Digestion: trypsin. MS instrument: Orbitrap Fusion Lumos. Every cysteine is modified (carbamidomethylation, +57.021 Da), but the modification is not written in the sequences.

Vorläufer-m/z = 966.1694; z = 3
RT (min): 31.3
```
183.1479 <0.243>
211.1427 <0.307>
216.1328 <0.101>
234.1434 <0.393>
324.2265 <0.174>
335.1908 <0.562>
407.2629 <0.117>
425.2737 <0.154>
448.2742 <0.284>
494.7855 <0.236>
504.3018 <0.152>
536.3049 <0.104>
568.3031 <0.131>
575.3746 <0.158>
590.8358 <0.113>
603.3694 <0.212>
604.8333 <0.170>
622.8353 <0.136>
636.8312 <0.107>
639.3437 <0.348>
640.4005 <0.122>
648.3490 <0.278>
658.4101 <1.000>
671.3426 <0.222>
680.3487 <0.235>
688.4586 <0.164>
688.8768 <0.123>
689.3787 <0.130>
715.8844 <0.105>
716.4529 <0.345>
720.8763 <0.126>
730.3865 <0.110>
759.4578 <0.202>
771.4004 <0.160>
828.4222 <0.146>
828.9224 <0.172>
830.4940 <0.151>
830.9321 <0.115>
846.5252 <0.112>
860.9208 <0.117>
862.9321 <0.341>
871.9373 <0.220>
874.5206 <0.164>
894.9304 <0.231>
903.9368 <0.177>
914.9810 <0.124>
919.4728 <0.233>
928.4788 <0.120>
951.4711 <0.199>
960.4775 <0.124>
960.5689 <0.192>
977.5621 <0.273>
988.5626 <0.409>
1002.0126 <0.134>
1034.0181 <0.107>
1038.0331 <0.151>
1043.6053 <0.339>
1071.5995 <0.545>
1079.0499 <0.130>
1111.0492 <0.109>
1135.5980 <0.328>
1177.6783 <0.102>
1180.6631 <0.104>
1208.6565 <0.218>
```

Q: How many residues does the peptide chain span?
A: Residues: 26.

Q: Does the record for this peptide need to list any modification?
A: Yes, specifically oxidation on M10 and oxidation on M14.

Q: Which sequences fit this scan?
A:
1) RPIHVISANM[Oxidation]HSVM[Oxidation]NSIFATPLLTSK [confident, 99%]

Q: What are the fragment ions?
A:
183.1479 PI-CO internal
211.1427 PI internal
216.1328 y2-H2O
234.1434 y2
324.2265 PLL internal
335.1908 y3
425.2737 TPLL internal
448.2742 y4
494.7855 b9²⁺
504.3018 b4
568.3031 b10²⁺
575.3746 a5
603.3694 b5
636.8312 b11²⁺
640.4005 y6-H2O
658.4101 y6
671.3426 b12-H2O²⁺
680.3487 b12²⁺
688.4586 a6
716.4529 b6
720.8763 b13-H2O²⁺
759.4578 y7
830.4940 y8
846.5252 a8
874.5206 b8
894.9304 b16-H2O²⁺
903.9368 b16²⁺
951.4711 b17-H2O²⁺
960.4775 b17²⁺
960.5689 a9
977.5621 y9
988.5626 b9
1034.0181 b18²⁺
1071.5995 b10-CH4SO
1111.0492 b20-H2O²⁺
1135.5980 b10
1177.6783 y11
1208.6565 b11-CH4SO

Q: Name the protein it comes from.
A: Uncharacterized protein (Fjoh_1028, A5FL55), residues 287 to 312.